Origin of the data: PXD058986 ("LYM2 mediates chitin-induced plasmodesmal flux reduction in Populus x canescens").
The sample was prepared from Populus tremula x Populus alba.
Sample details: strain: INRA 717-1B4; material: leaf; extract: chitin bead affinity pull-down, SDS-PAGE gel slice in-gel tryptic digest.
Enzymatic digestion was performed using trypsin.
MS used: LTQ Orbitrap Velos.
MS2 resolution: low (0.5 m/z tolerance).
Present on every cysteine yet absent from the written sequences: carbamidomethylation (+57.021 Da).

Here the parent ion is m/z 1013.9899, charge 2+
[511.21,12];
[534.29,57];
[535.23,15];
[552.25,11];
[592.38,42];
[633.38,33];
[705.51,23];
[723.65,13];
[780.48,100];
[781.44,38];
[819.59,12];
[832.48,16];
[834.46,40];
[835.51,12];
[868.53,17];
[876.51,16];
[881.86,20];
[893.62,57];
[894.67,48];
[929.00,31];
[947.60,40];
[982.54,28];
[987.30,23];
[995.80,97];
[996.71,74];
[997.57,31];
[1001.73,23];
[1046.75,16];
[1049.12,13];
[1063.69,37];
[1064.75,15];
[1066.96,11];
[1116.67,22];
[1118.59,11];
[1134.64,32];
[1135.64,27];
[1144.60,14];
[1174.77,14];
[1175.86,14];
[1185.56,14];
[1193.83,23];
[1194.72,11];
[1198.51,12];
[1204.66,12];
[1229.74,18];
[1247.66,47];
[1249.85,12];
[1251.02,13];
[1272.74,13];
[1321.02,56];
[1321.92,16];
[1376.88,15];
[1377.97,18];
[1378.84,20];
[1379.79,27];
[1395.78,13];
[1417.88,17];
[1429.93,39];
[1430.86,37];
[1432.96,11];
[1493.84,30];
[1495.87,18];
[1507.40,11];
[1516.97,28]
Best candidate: EYAFSPSAQVIELGSGESR, probability 0.99
Modifications: none
Theoretical neutral mass: 2025.9643 Da
Share of listed intensity explained: 21%
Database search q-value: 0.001
Matched peaks: 511.21 (b4) | 592.38 (y6) | 705.51 (y7) | 832.48 (y16(2+)) | 834.46 (y8) | 947.60 (y9) | 1046.75 (y10) | 1174.77 (y11) | 1193.83 (b11) | 1194.72 (b11 13C) | 1417.88 (b13-18) | 1429.93 (y14) | 1430.86 (y14 13C) | 1516.97 (y15)